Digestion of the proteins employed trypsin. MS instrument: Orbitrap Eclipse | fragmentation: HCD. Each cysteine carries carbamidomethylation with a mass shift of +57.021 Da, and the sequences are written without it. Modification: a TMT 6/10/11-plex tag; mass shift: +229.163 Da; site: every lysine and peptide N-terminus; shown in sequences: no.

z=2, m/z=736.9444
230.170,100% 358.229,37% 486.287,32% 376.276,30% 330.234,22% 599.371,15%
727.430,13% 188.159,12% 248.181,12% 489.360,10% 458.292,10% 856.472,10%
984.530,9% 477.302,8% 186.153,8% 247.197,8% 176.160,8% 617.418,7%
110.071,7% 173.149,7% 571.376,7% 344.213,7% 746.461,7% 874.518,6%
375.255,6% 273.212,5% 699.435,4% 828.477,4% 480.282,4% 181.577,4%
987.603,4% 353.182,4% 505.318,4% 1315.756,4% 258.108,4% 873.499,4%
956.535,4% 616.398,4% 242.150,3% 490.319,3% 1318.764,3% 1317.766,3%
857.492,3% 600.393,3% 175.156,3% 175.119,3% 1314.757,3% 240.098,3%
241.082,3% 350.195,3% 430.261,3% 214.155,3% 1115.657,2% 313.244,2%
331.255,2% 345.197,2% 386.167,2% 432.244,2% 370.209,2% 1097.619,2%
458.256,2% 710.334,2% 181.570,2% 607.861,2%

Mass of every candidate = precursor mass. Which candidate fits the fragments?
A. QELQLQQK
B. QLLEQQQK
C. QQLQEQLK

Answer: C
Series b and y, matched ions: 4 for A, 4 for B and 14 for C.

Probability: 0.99
Fragment assignments: 214.155 is internal QL-28, 230.170 is whole tag, 240.098 is internal QE-18, 242.150 is internal QL, 258.108 is internal QE, 330.234 is a1, 358.229 is b1, 370.209 is internal QLQ, 376.276 is y1, 386.167 is internal QEQ, 458.292 is a2, 486.287 is b2, 489.360 is y2, 571.376 is a3, 599.371 is b3, 600.393 is y3-17, 617.418 is y3, 699.435 is a4, 727.430 is b4, 746.461 is y4, 828.477 is a5, 856.472 is b5, 857.492 is y5-17, 874.518 is y5, 956.535 is a6, 984.530 is b6, 987.603 is y6, 1097.619 is b7, 1115.657 is y7